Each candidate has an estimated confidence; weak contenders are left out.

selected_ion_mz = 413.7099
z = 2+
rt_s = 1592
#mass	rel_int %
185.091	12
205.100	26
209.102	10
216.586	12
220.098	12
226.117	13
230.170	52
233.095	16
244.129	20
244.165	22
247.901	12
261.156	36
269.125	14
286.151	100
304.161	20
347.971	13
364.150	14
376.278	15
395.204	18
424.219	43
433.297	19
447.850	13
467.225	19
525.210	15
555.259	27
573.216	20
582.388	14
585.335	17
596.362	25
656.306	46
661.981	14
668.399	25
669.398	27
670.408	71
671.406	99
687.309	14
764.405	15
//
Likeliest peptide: GLTMYNK
Match confidence: probable
Modifications: none
Calculated monoisotopic mass: 825.4055 Da
Precursor mass error: -0.3 ppm
Matched intensity: 20%
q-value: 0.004
Source protein: Uncharacterized protein (CTHT_0069900, G0SHG1)
Species: Chaetomium thermophilum
Neutral mass: 825.405 Da
Order not shown by the fragments: G1-L2, N6-K7
Peaks accounted for: 244.129 is y2-NH3, 244.165 is a3, 261.156 is y2, 424.219 is y3, 555.259 is y4, 656.306 is y5

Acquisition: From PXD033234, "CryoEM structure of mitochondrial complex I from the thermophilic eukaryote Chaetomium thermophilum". Sampled organism(s): Thermochaetoides thermophila. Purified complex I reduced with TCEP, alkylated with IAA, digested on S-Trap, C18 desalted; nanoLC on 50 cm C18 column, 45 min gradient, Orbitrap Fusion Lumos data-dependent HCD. Conditions of this sample: material: purified mitochondrial complex I. For digestion, trypsin was used. The instrument was Orbitrap Fusion Lumos, and the fragmentation method was HCD.